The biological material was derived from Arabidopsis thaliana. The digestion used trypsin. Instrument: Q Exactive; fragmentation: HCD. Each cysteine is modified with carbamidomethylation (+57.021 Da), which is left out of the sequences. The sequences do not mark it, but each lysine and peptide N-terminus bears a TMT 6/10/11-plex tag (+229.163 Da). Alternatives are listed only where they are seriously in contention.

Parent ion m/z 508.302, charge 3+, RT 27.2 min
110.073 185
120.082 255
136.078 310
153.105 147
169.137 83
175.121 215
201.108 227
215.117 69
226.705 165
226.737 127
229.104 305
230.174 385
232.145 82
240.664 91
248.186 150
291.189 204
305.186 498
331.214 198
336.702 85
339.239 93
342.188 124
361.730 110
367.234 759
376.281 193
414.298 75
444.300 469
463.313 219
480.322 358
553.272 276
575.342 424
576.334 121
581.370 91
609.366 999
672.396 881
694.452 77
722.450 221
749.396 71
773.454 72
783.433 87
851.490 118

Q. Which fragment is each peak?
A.
110.073 → imm. H
175.121 → y1
201.108 → int PM-CO
215.117 → y2-NH3
229.104 → int PM
230.174 → tag ion
232.145 → y2
240.664 → b2²⁺
305.186 → b3²⁺
331.214 → y3
336.702 → y6²⁺
339.239 → a1
342.188 → int PMI
361.730 → b4²⁺
367.234 → b1
444.300 → y4
480.322 → b2
575.342 → y5
581.370 → a3
609.366 → b3
672.396 → y6
694.452 → a4
722.450 → b4
783.433 → y7-H2O
851.490 → b5

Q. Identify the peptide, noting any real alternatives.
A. {"HLELEPMIVGR": "almost certain"}

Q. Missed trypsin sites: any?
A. No missed sites.

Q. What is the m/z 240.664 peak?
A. m/z 240.664 corresponds to b2²⁺, i.e. the first 2 residues (HL), charge 2+.

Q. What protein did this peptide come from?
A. Phosphomethylpyrimidine synthase, chloroplastic (THIC, O82392), residues 209 to 219; it is shared, with other genes numbering 3.